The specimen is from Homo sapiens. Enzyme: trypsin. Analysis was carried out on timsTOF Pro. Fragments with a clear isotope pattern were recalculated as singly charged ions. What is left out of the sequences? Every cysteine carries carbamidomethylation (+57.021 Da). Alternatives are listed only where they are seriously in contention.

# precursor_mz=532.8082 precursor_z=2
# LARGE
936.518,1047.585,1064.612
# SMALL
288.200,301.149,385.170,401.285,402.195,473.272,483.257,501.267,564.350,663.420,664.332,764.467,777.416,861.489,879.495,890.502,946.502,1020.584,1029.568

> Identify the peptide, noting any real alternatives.
KGDTVYILR
Reliability: high, 99%
Next best: none

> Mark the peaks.
y2+ 288.200, b3+ 301.149, b4-NH3+ 385.170, y3+ 401.285, b4+ 402.195, a5+ 473.272, b5-H2O+ 483.257, b5+ 501.267, y4+ 564.350, y5+ 663.420, b6+ 664.332, y6+ 764.467, b7+ 777.416, y7-H2O+ 861.489, y7+ 879.495, b8+ 890.502, y8+ 936.518, prec+ 1064.612

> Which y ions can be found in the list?
y2, y3, y4, y5, y6, y7 and y8.

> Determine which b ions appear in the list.
b3, b4, b5, b6, b7 and b8.